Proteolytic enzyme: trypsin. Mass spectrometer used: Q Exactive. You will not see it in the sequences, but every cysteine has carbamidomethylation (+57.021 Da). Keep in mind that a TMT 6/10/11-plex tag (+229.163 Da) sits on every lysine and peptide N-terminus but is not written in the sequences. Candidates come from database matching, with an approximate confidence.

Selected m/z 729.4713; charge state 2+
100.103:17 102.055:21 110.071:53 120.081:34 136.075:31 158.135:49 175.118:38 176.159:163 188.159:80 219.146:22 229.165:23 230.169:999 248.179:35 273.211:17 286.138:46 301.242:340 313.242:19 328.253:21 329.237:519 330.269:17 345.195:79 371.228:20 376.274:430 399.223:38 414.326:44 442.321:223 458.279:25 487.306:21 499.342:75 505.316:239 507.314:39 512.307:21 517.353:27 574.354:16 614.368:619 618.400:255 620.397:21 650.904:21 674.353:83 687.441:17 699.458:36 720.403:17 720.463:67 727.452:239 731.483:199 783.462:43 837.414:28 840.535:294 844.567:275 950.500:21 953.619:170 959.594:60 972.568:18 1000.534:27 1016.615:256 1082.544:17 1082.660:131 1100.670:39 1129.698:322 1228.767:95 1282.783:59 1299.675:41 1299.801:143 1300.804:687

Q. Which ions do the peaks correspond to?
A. 102.055 = E immonium; 230.169 = intact tag; 286.138 = internal LGD; 301.242 = a1; 329.237 = b1; 376.274 = y1; 399.223 = internal LGDI; 414.326 = a2; 442.321 = b2; 487.306 = y2-H2O; 499.342 = b3; 505.316 = y2; 614.368 = b4; 618.400 = y3; 699.458 = a5; 720.463 = prec-H2O^2; 727.452 = b5; 731.483 = y4; 840.535 = b6; 844.567 = y5; 953.619 = b7; 959.594 = y6; 1016.615 = y7; 1082.660 = b8; 1129.698 = y8

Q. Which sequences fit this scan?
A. VLGDILLEK
Confidence: near certain